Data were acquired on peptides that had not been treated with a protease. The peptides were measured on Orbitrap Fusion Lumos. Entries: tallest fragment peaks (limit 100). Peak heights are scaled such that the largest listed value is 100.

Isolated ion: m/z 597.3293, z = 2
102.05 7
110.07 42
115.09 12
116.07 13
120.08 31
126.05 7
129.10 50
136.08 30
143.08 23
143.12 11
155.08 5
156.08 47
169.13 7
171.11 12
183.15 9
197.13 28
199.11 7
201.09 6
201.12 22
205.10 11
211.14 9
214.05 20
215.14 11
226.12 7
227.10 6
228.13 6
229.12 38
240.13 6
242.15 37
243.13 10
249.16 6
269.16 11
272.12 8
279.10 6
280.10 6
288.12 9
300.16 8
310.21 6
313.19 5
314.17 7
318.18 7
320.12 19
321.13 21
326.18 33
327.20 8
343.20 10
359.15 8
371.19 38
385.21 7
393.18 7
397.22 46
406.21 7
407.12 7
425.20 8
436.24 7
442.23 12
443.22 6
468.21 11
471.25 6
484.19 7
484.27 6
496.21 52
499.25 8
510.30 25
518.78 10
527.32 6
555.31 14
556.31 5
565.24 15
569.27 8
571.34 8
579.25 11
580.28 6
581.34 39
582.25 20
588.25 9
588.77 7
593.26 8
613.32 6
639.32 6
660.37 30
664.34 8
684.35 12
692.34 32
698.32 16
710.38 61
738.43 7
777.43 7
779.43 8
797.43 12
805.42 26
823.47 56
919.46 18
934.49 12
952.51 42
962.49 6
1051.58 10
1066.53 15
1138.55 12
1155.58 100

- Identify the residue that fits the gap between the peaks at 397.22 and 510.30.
  Spacing 113.08 -> leucine or isoleucine (L/I), residue mass 113.08.

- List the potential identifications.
  AAVEIEAIAGLH 0.99

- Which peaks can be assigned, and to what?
  Imm-E 102.05, Imm-H 110.07, a2 115.09, b2 143.08, y1 156.08, b3 242.15, y2 269.16, internal AVE 300.16, internal AIAG 313.19, internal IEA 314.17, y3 326.18, a4 343.20, b4 371.19, internal EAIA 385.21, y4 397.22, internal EIEA 443.22, b5 484.27, y5 510.30, y6 581.34, b6 613.32, b7 684.35, y7 710.38, b8-H2O 779.43, y8 823.47, y9-H2O 934.49, y9 952.51, y10 1051.58

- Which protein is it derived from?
  Uncharacterized protein LOC103515295 (LOC103515295, A0A3Q0J5X8), residues 55 to 66.

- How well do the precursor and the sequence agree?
  The m/z should be 597.3299 in theory, so the error is -1.0 ppm.

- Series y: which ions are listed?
  y1, y2, y3, y4, y5, y6, y7, y8, y9 and y10.